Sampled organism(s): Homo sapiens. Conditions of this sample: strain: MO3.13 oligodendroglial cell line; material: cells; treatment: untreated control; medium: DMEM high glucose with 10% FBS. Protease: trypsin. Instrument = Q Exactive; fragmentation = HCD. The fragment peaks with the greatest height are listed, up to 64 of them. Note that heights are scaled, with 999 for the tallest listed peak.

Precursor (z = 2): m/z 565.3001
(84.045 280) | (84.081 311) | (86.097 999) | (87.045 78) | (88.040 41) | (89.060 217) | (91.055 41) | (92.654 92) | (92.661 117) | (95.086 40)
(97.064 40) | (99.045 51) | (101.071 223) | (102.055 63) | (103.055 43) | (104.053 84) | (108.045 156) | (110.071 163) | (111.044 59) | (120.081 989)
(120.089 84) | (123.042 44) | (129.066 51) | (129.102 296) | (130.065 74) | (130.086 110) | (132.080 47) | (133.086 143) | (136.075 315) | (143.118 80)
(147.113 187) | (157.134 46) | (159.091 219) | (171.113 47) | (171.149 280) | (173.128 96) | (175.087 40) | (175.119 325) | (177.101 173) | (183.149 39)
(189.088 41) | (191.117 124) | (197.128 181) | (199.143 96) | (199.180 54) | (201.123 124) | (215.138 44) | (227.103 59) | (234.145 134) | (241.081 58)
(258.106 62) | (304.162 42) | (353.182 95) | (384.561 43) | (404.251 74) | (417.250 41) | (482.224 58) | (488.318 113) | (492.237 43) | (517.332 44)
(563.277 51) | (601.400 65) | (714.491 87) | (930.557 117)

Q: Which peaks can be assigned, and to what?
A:
mz,ion
147.113,y1
234.145,y2
404.251,y4
517.332,y5
353.182,b3
482.224,b4
129.102,y1-H2O
130.086,y1-NH3
84.045,a1
197.128,a2
84.081,imm(K-NH3)
86.097,imm(L/I)
101.071,imm(Q)
102.055,imm(E)
104.053,imm(M)

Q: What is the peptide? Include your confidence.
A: (-17.03)-QLQEMLGLSK
Probability correct: 99%
Looks chimeric with: VVTDLISLIR, 2+, precursor 564.85. Ions: y1 175.119, b2 199.143, y4 488.318, y5 601.400, y6 714.491, y8 930.557